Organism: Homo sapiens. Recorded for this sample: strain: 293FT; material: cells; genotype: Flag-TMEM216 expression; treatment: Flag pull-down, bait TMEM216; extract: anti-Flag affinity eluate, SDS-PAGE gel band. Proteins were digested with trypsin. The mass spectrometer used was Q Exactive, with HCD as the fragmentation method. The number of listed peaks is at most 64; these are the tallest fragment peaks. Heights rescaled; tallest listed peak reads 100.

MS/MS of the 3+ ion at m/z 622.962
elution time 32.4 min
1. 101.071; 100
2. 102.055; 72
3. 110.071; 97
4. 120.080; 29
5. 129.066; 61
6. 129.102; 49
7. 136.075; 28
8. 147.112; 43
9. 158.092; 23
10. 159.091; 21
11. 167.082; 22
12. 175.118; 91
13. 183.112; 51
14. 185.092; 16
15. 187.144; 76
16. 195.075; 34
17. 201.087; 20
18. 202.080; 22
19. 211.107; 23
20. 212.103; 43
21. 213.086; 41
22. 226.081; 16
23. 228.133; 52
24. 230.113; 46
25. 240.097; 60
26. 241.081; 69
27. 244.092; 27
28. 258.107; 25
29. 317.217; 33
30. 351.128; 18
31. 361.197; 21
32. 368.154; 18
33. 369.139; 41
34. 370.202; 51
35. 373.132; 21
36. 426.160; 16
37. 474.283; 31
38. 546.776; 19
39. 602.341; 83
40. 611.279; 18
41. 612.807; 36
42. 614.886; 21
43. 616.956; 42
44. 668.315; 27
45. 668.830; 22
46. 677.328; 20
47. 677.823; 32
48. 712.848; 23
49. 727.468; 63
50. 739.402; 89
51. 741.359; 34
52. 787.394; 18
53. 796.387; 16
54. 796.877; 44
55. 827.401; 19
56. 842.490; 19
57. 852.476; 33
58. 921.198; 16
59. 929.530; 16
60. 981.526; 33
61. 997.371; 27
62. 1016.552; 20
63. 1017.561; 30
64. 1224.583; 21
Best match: QEQGAENEELHQLWR
ID confidence: very strong
Calculated monoisotopic mass: 1865.8656 Da; Intensity explained: 63%; Bonds covered: 12 of 14; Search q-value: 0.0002; Protein: Superkiller complex protein 3 (SKIC3, Q6PGP7); Organism: Homo sapiens; Order not fixed by the main ion series: Q1-E2, N7-E8
Peaks accounted for: 175.12 y1, 361.20 y2, 474.28 y3, 602.34 y4, 739.40 y5, 370.20 y5²⁺, 852.48 y6, 981.53 y7, 612.81 y9²⁺, 677.33 y10²⁺, 712.85 y11²⁺, 741.36 y12²⁺, 258.11 b2, 158.09 y1-NH3, 546.78 y8-H2O²⁺, 668.32 y10-H2O²⁺, 796.39 y13-H2O²⁺, 796.88 y13-NH3²⁺, 240.10 b2-H2O, 241.08 b2-NH3, 368.15 b3-H2O, 369.14 b3-NH3, 426.16 b4-NH3, 997.37 b9-H2O, 101.07 a1, 230.11 a2, 616.96 precursor-H2O³⁺, 129.07 internal GA, 201.09 internal AE, 226.08 internal EN-H2O, 244.09 internal EN, 373.13 internal ENE, 102.06 imm. E, 110.07 imm. H, 159.09 imm. W, 677.82 y10²⁺ isotope